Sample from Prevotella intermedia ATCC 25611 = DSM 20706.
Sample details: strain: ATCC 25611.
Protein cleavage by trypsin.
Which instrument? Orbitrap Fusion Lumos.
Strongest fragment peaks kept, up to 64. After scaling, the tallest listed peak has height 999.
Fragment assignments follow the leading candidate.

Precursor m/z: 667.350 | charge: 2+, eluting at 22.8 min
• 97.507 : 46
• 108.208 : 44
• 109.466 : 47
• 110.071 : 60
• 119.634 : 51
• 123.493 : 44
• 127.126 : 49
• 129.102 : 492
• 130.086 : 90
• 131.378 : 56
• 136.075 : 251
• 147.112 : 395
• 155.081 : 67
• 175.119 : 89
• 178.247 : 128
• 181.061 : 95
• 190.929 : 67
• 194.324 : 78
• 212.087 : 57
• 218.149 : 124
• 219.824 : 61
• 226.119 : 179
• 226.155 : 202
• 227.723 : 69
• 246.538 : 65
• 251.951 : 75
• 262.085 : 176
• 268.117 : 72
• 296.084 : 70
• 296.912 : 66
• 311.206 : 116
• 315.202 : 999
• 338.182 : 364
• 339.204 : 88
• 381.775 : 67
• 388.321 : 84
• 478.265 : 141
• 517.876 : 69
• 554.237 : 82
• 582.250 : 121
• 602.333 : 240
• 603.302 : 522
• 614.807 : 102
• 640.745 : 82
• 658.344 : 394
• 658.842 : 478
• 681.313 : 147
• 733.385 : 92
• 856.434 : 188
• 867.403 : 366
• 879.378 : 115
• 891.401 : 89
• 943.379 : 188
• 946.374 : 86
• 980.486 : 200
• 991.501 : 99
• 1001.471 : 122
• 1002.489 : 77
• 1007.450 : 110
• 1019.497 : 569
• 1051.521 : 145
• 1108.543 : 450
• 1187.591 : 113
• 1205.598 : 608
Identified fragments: 147.112 = y1 | 218.149 = y2 | 315.202 = y3 | 478.265 = y4 | 867.403 = y8 | 980.486 = y9 | 1051.521 = y10 | 1108.543 = y11 | 1205.598 = y12 | 603.302 = y12²⁺ | 226.155 = b2 | 856.434 = b9 | 1019.497 = b10 | 1187.591 = b12 | 129.102 = y1-H2O | 130.086 = y1-NH3 | 991.501 = a10 | 658.344 = p-H2O²⁺ | 658.842 = p-NH3²⁺ | 155.081 = PG internal | 226.119 = PGA internal | 262.085 = C(+71.04)S internal | 339.204 = PGAI internal | 136.075 = immonium Y
Ranked matches:
1. KPGAIGAC(+71.04)SYPAK: 70%
Observed mass: 1332.685 Da